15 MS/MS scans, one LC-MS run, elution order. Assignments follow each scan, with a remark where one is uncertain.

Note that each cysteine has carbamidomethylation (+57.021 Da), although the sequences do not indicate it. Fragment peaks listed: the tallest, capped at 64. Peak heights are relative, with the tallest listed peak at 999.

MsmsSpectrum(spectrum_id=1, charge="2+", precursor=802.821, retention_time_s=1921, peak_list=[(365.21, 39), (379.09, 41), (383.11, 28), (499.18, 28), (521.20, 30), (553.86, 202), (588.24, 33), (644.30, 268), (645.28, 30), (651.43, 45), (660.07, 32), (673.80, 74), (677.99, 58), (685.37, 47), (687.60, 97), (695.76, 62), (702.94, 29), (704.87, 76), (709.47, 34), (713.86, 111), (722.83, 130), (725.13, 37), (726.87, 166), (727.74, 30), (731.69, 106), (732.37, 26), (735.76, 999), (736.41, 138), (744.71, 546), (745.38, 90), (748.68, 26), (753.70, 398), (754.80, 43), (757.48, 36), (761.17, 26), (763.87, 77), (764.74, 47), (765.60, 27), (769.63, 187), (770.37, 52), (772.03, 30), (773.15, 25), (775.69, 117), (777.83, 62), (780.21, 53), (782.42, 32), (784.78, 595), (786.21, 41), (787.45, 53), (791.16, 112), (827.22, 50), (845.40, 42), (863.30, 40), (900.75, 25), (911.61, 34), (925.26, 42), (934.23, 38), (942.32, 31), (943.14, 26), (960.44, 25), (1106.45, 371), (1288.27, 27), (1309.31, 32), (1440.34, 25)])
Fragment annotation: 379.09 y3 | 644.30 y6 | 1106.45 y10 | 553.86 y10 2+ | 687.60 y12 2+ | 499.18 b4 | 911.61 y9-H3PO4 | 863.30 b8-H3PO4 | 960.44 b9-H3PO4 | 753.70 precursor-H3PO4 2+ | 645.28 y6 13C
Peptide matches:
1) ETTS(ph)PPTS(ph)PPATMK (prob. 0.65)
2) ETTS(ph)PPT(ph)SPPATMK (prob. 0.20)
3) ET(ph)TSPPTS(ph)PPATMK (prob. 0.05)
4) other (prob. 0.10)
The peaks do not settle the modification site.

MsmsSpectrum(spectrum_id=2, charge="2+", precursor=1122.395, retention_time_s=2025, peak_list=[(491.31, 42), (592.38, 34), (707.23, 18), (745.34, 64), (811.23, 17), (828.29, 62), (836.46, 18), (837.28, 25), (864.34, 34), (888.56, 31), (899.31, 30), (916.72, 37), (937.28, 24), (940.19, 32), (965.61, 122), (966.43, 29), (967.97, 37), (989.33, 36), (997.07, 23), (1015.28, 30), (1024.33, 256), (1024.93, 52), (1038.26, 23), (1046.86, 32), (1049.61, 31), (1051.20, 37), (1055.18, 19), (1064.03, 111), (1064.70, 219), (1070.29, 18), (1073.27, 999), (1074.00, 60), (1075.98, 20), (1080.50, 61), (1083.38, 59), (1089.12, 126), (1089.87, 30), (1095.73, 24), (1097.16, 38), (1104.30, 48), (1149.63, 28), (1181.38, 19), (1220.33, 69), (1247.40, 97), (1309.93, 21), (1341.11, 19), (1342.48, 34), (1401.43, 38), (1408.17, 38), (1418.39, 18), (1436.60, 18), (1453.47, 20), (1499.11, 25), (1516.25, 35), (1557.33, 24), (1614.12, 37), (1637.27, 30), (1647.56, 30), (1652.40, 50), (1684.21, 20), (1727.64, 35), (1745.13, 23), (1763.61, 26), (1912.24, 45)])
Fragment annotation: 491.31 y5 | 592.38 y6 | 707.23 y7 | 836.46 y8 | 965.61 y9 | 1080.50 y10 | 1247.40 y11 | 745.34 b7 | 1652.40 b14 | 1149.63 y11-H3PO4 | 1220.33 y12-H3PO4 | 1401.43 y13-H3PO4 | 1647.56 y15-H3PO4 | 1727.64 y15-H2O | 828.29 b8-H3PO4 | 899.31 b9-H3PO4 | 1181.38 b11-H3PO4 | 1073.27 precursor-H3PO4 2+ | 966.43 y9 13C
Peptide matches:
1) SQGPEMDT(ph)AS(ph)DEEDTSGLSK (prob. 0.95)
Elemental formula: C81H132N22O46P2S

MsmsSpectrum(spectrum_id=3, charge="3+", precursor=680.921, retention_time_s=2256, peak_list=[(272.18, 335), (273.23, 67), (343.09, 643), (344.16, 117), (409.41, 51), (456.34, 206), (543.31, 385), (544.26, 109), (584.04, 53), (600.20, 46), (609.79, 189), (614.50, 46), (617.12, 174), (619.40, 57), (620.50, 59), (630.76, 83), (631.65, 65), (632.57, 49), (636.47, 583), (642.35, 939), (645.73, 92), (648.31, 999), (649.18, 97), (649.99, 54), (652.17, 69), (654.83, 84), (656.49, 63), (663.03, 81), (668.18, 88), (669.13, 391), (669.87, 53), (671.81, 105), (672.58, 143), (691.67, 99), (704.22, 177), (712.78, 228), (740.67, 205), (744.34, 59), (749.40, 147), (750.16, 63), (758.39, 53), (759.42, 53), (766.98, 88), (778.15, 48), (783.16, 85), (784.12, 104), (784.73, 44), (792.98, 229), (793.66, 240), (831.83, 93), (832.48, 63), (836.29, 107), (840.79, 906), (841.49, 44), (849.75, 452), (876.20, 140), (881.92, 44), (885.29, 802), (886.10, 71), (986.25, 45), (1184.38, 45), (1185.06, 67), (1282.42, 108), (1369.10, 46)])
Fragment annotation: 272.18 y2 | 343.09 y3 | 456.34 y4 | 543.31 y5 | 672.58 y6 | 759.42 y7 | 669.13 y11 2+ | 712.78 y12 2+ | 617.12 b5 | 704.22 b6 | 986.25 b8 | 1282.42 b10 | 793.66 b13 2+ | 849.75 b14 2+ | 885.29 b15 2+ | 620.50 y11-H3PO4 2+ | 600.20 b5-NH3 | 1184.38 b10-H3PO4 | 636.47 b11-H3PO4 2+ | 740.67 b12-H2O 2+ | 744.34 b13-H3PO4 2+ | 840.79 b14-H2O 2+ | 836.29 b15-H3PO4 2+ | 876.20 b15-H2O 2+ | 648.31 precursor-H3PO4 3+ | 544.26 y5 13C
Peptide matches:
1) MNEEISS(ph)DS(ph)ESESLAPR (prob. 0.75)
2) MNEEISS(ph)DSES(ph)ESLAPR (prob. 0.15)
The peaks do not settle the modification site.

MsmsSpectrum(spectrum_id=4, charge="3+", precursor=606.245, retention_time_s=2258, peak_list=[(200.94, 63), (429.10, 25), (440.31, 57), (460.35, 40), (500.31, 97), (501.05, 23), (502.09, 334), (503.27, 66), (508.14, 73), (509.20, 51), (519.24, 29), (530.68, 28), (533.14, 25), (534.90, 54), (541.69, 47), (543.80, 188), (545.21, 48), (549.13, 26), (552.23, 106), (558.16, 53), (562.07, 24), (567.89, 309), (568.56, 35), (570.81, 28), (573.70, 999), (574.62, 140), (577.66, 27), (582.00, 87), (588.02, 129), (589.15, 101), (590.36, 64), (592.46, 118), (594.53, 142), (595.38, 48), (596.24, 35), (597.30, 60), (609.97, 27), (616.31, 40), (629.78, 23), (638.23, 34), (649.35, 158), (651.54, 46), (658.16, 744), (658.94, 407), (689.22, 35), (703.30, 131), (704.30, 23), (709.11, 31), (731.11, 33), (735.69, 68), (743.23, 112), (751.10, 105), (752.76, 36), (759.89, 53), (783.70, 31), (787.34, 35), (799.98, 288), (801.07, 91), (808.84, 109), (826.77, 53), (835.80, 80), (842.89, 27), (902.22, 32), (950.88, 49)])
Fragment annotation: 440.31 y4 | 460.35 y8 2+ | 543.80 y9 2+ | 658.16 y11 2+ | 808.84 y14 2+ | 200.94 b2 | 502.09 b5 | 616.31 b6 | 552.23 y10-H3PO4 2+ | 592.46 y10-H2O 2+ | 649.35 y11-H2O 2+ | 743.23 y13-H2O 2+ | 759.89 y14-H3PO4 2+ | 799.98 y14-H2O 2+ | 703.30 y13-H3PO4 2+ or a7 | 573.70 precursor-H3PO4 3+ | 503.27 b5 13C
Peptide matches:
1) AELGMNDS(ph)PSQS(ph)PPVK (prob. 0.75)
2) AELGMNDSPS(ph)QS(ph)PPVK (prob. 0.20)
The peaks do not settle the modification site.

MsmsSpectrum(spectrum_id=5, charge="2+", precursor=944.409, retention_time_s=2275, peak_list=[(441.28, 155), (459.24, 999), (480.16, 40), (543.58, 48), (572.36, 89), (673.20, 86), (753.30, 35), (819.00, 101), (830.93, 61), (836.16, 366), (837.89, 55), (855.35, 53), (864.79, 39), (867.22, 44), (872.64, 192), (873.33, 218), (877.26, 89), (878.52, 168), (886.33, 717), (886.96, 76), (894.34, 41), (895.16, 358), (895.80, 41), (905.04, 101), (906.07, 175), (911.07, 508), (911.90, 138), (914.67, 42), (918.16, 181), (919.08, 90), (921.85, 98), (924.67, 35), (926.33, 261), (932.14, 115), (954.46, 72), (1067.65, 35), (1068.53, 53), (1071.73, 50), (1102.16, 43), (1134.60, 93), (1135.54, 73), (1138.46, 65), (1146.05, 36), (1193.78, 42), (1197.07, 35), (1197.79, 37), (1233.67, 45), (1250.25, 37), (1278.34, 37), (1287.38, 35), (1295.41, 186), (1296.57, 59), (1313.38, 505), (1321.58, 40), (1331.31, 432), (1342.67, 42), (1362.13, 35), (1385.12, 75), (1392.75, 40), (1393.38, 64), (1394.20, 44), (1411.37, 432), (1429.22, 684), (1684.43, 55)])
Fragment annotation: 459.24 y5 | 572.36 y6 | 673.20 y7 | 954.46 y10 | 1321.58 y13 | 830.93 y16 2+ | 480.16 b4 | 753.30 b7 | 441.28 y5-H2O | 1233.67 y12-NH3 | 878.52 y17-H2O 2+ | 836.16 b8-H3PO4 | 895.16 precursor-H3PO4 2+
Peptide matches:
1) NLAT(ph)SADT(ph)PPSTIPGTGK (prob. 0.65)
2) NLATS(ph)ADT(ph)PPSTIPGTGK (prob. 0.35)
The peaks do not settle the modification site.

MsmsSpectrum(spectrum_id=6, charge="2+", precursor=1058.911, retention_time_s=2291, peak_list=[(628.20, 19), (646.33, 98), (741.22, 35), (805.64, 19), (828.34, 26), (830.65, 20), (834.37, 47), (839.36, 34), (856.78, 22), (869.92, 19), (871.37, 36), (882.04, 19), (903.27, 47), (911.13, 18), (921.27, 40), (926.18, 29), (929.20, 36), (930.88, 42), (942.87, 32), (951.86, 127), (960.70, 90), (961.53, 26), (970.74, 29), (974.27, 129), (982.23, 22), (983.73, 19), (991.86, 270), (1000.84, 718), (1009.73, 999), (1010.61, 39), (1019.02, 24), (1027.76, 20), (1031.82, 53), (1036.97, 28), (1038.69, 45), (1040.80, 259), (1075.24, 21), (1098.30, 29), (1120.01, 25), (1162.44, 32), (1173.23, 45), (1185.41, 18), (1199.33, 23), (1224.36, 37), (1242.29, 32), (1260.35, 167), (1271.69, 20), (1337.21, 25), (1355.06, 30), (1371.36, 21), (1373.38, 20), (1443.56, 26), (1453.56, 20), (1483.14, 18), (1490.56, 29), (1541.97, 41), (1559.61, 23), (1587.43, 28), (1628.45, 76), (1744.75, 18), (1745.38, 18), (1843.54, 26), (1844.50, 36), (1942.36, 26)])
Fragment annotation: 646.33 y5 | 834.37 y7 | 921.27 y8 | 1173.23 y10 | 1260.35 y11 | 1490.56 y13 | 929.20 y16 2+ | 1843.54 b17 | 903.27 y8-H2O | 974.27 y9-H2O | 1075.24 y10-H3PO4 | 1162.44 y11-H3PO4 | 1371.36 y12-H2O | 1559.61 y14-H3PO4 | 930.88 y17-H3PO4 2+ | 839.36 b8-H2O | 926.18 b9-H2O | 1098.30 b11-H3PO4 | 1185.41 b12-H3PO4 | 1373.38 b14-H3PO4 | 1844.50 b18-H3PO4 | 1009.73 precursor-H3PO4 2+
Peptide matches:
1) SATLSS(ph)TEST(ph)ASGMQDEVR (prob. 0.25)
2) SATLSS(ph)TESTAS(ph)GMQDEVR (prob. 0.20)
3) SATLS(ph)STEST(ph)ASGMQDEVR (prob. 0.20)
4) SATLS(ph)STESTAS(ph)GMQDEVR (prob. 0.15)
5) other (prob. 0.20)
The peaks do not settle the modification site.

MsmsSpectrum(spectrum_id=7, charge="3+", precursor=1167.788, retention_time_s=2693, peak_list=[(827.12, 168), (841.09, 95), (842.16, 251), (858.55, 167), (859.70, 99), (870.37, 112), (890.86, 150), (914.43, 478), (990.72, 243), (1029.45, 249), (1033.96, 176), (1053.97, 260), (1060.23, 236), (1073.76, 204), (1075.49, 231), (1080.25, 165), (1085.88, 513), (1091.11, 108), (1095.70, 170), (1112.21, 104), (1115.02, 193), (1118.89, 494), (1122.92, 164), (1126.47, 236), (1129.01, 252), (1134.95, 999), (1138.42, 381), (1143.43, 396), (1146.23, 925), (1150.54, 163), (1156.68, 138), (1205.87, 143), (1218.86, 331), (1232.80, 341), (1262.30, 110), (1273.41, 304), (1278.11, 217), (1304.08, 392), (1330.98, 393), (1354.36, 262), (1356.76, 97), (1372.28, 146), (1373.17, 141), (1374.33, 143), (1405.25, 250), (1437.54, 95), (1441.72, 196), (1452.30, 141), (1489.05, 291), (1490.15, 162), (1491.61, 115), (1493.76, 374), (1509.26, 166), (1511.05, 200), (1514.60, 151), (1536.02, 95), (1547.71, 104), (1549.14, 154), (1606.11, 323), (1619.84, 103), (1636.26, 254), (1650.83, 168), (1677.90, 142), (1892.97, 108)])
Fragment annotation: -
Peptide matches: no reliable match

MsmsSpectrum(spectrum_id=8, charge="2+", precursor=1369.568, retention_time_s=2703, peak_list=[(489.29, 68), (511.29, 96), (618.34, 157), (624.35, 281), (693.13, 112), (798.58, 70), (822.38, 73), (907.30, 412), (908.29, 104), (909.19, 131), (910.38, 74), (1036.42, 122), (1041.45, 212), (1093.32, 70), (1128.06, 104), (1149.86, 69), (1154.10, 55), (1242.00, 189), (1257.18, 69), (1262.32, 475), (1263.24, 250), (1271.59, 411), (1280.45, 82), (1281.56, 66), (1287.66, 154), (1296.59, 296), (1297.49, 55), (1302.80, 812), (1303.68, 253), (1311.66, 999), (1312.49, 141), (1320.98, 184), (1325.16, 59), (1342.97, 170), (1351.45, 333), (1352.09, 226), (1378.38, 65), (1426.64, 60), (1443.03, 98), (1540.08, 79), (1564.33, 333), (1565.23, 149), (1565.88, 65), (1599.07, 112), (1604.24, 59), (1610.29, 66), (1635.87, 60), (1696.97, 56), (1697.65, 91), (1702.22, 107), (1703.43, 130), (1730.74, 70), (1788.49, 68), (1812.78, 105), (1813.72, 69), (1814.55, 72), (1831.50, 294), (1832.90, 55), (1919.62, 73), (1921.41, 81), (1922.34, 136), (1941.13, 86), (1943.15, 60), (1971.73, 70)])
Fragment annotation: 489.29 y4 | 618.34 y5 | 907.30 y7 | 1036.42 y8 | 1262.32 y10 | 1610.29 y12 | 1697.65 y13 | 1093.32 y18 2+ | 1149.86 y19 2+ | 1242.00 y21 2+ | 624.35 b7 | 798.58 b9 | 1041.45 b11 | 1831.50 b17 | 1378.38 b14-H3PO4 | 1320.98 precursor-H3PO4 2+ | 908.29 y7 13C | 1263.24 y10 13C
Peptide matches:
1) LAALALASSENSS(ph)T(ph)PEECEEVNEK (prob. 0.40)
2) LAALALASSENS(ph)ST(ph)PEECEEVNEK (prob. 0.40)
3) LAALALASSENS(ph)S(ph)TPEECEEVNEK (prob. 0.15)
The peaks do not settle the modification site.

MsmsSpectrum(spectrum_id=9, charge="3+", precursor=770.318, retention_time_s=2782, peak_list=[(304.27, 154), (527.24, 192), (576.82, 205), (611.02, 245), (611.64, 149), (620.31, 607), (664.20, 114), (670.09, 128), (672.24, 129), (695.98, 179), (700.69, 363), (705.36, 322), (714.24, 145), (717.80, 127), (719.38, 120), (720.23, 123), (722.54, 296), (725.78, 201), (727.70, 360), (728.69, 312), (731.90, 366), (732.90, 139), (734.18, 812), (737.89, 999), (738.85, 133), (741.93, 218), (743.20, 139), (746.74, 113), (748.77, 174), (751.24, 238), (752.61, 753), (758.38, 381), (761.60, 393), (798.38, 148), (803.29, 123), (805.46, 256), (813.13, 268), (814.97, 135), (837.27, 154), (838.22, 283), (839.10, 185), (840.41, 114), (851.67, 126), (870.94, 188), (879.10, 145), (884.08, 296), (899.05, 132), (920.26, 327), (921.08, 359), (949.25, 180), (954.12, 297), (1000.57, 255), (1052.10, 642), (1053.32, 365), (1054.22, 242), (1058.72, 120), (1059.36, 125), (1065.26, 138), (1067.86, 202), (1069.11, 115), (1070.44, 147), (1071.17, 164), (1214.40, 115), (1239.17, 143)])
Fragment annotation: 304.27 y2 | 751.24 y5 | 838.22 y6 | 576.82 y9 2+ | 620.31 y10 2+ | 670.09 y11 2+ | 748.77 y13 2+ | 805.46 y14 2+ | 920.26 y16 2+ | 1000.57 y17 2+ | 813.13 b7 | 1070.44 b10 | 1067.86 b19 2+ | 949.25 y7-NH3 | 672.24 b13 2+ or a6 | 737.89 precursor-H3PO4 3+ | 839.10 y6 13C
Peptide matches:
1) (pyro)-QPTCTELASVSVSQSS(ph)S(ph)LER (prob. 0.70)
2) (pyro)-QPTCTELASVSVSQS(ph)S(ph)SLER (prob. 0.10)
3) (pyro)-QPTCTELASVSVSQS(ph)SS(ph)LER (prob. 0.10)
The peaks do not settle the modification site.

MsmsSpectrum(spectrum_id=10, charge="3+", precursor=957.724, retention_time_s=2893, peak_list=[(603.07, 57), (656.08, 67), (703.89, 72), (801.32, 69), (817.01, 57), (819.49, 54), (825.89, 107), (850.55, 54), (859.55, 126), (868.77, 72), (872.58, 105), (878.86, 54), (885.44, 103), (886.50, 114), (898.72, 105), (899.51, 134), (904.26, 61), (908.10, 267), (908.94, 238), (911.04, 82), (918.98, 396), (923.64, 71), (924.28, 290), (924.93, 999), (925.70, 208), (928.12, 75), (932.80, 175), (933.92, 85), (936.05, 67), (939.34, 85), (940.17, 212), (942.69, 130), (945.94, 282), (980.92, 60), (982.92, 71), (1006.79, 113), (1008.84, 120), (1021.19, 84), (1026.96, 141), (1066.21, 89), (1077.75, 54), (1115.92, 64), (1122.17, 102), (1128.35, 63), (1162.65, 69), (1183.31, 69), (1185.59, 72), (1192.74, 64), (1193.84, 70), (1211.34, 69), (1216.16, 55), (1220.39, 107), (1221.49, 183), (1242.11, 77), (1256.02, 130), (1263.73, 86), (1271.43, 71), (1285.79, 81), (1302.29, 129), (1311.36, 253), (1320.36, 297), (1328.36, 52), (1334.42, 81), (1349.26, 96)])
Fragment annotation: 1066.21 y10 | 1320.36 y12 | 825.89 y15 2+ | 1026.96 y19 2+ | 819.49 b8 | 1221.49 b12 | 1008.84 b19 2+ | 1220.39 b23 2+ | 1256.02 b24 2+ | 1349.26 b26 2+ | 1115.92 y21-H3PO4 2+ | 801.32 b8-H2O | 1271.43 b25-H3PO4 2+ | 924.93 precursor-H3PO4 3+
Peptide matches:
1) SLGNNGFEMATVQDSSS(ph)PLS(ph)DAAAEGR (prob. 0.30)
2) SLGNNGFEMATVQDS(ph)SS(ph)PLSDAAAEGR (prob. 0.15)
3) SLGNNGFEMATVQDSS(ph)S(ph)PLSDAAAEGR (prob. 0.15)
4) SLGNNGFEMATVQDS(ph)SSPLS(ph)DAAAEGR (prob. 0.10)
5) other (prob. 0.30)
The peaks do not settle the modification site.

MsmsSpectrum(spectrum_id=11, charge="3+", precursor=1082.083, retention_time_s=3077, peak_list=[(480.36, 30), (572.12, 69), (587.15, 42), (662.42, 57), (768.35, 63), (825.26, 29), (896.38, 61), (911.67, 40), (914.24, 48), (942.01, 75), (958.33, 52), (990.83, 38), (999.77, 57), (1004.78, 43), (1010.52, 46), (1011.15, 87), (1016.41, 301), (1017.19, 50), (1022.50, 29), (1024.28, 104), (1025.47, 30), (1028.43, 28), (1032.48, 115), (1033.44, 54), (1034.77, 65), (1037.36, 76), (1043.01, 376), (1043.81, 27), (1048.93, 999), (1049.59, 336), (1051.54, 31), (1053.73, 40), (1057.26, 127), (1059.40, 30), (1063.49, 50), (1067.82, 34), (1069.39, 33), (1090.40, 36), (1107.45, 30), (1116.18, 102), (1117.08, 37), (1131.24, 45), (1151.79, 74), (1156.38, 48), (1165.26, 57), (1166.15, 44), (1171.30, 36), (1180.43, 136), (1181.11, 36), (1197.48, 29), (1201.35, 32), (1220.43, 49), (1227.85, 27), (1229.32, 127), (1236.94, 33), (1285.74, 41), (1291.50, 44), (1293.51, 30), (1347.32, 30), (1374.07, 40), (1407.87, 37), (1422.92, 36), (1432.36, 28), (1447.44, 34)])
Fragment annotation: -
Peptide matches: unknown

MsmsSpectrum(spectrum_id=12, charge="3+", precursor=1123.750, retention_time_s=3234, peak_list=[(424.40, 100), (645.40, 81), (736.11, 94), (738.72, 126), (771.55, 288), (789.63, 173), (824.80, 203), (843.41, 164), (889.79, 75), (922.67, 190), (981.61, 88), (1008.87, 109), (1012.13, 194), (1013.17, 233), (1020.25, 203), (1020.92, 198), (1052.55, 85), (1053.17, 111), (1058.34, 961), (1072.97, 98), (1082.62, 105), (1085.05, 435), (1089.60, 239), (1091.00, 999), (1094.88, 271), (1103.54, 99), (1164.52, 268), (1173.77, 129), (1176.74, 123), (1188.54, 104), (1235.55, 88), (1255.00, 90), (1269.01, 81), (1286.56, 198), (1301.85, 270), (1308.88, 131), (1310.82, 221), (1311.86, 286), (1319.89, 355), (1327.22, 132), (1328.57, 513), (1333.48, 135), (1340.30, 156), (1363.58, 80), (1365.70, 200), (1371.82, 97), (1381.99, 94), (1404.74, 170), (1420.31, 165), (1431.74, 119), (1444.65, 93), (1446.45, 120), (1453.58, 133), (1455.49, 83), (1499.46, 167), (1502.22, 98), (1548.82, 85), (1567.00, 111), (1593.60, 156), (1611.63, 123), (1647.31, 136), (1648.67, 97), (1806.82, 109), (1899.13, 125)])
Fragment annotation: 1058.34 y9 | 1648.67 y14 | 1455.49 y25 2+ | 1548.82 y26 2+ | 889.79 b16 2+ | 1072.97 b19 2+ | 1319.89 b23 2+ | 1363.58 b24 2+ | 1567.00 b27 2+ | 1611.63 y28-H2O 2+ | 1453.58 b26-H3PO4 2+ | 1091.00 precursor-H3PO4 3+
Peptide matches:
1) EGSWEKPNDDSFQNSGAQS(ph)S(ph)PETSMFESM (prob. 0.35)
2) EGSWEKPNDDS(ph)FQNSGAQSS(ph)PETSMFESM (prob. 0.20)
3) EGS(ph)WEKPNDDSFQNSGAQSS(ph)PETSMFESM (prob. 0.15)
4) EGSWEKPNDDSFQNS(ph)GAQSS(ph)PETSMFESM (prob. 0.15)
5) other (prob. 0.15)
The peaks do not settle the modification site.

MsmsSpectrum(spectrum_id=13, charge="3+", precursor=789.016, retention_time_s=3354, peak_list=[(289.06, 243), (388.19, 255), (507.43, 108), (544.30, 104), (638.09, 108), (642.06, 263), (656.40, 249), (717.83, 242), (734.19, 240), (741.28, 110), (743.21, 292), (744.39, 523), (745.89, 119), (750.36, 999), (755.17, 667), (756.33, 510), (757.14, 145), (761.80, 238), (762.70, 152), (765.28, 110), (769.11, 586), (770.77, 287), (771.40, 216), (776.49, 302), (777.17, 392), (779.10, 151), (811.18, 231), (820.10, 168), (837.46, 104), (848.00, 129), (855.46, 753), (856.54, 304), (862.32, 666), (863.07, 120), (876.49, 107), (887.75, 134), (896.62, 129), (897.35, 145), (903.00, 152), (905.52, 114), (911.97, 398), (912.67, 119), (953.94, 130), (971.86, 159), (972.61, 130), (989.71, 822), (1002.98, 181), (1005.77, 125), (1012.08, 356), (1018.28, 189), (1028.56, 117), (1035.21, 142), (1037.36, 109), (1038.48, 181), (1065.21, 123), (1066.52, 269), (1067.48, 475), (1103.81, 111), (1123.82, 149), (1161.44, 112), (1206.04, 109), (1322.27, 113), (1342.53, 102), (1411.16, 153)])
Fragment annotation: 289.06 y3 | 388.19 y4 | 642.06 y6 | 743.21 y7 | 820.10 y14 2+ | 855.46 y15 2+ | 911.97 y16 2+ | 1012.08 y18 2+ | 656.40 b6 | 1342.53 b12 | 862.32 b15 2+ | 989.71 b17 2+ | 1067.48 b19 2+ | 544.30 y6-H3PO4 | 770.77 y14-H3PO4 2+ | 903.00 y16-H2O 2+ | 1066.52 b10-H2O | 755.17 y13 2+ or b13 2+
Peptide matches:
1) ENVSLLAEDLEES(ph)LTS(ph)SVGGR (prob. 0.55)
2) ENVSLLAEDLEES(ph)LTSS(ph)VGGR (prob. 0.35)
The peaks do not settle the modification site.

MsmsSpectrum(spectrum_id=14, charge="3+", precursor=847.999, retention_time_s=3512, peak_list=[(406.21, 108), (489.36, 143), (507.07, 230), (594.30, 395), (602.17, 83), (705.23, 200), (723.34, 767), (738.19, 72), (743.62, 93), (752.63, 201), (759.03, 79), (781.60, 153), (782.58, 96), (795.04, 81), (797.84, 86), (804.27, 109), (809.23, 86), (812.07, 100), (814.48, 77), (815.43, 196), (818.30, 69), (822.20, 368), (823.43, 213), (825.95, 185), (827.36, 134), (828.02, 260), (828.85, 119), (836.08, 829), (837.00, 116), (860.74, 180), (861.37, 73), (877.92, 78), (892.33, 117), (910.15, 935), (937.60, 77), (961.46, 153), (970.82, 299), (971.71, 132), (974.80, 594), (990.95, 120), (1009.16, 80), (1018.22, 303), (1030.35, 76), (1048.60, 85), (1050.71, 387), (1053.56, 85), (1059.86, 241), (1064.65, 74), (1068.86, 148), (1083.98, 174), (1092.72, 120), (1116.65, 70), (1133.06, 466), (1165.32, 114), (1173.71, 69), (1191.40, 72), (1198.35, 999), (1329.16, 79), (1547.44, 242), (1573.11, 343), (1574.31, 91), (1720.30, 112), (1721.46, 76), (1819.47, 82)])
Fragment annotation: 406.21 y3 | 507.07 y4 | 594.30 y5 | 723.34 y6 | 822.20 y7 | 970.82 y15 2+ | 602.17 b5 | 1329.16 b10 | 1573.11 b12 | 1720.30 b13 | 860.74 b13 2+ | 1819.47 b14 | 910.15 b14 2+ | 974.80 b15 2+ | 1018.22 b16 2+ | 1068.86 b17 2+ | 1133.06 b18 2+ | 1198.35 b19 2+ | 705.23 y6-H2O | 804.27 y7-H2O | 738.19 b12-H3PO4 2+ | 812.07 b13-H3PO4 2+ | 861.37 b14-H3PO4 2+ | 1009.16 b16-H2O 2+ | 1059.86 b17-H2O 2+ | 1083.98 b18-H3PO4 2+ | 815.43 precursor-H3PO4 3+
Peptide matches:
1) VQLNFS(ph)DS(ph)DYEDFVESTQMK (prob. 0.40)
2) VQLNFSDS(ph)DY(ph)EDFVESTQMK (prob. 0.30)
3) VQLNFS(ph)DSDY(ph)EDFVESTQMK (prob. 0.25)
The peaks do not settle the modification site.

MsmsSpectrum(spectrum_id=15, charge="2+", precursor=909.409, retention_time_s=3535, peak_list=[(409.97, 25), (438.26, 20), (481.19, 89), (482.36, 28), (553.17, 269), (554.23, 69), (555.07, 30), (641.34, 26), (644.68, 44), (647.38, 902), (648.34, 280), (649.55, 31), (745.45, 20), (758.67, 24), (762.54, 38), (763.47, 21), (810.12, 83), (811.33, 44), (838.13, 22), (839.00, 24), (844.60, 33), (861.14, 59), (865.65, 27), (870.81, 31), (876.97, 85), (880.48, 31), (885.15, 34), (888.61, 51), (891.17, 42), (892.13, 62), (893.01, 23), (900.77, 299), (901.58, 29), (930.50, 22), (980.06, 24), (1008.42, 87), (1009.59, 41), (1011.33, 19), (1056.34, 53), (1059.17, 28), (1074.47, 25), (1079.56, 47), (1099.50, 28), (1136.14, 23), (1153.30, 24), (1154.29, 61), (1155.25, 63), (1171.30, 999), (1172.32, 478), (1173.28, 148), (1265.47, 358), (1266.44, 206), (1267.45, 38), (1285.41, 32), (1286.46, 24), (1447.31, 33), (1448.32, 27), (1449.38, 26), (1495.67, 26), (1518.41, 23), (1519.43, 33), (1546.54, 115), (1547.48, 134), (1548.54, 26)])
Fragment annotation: -
Peptide matches: no reliable match

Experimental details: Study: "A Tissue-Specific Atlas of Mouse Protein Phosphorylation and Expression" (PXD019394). Sample source (organism): Mus musculus. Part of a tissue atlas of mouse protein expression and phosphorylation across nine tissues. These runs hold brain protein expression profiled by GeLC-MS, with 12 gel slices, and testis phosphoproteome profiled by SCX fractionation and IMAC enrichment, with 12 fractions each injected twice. Sample details: run type: fraction series; material: testis; extract: phosphopeptides, SCX-IMAC enrichment; fraction: 2. The peptides result from digestion with trypsin. The instrument was LTQ Orbitrap, and the fragmentation method was CID. The fragment scans are low resolution (about ±0.5 m/z).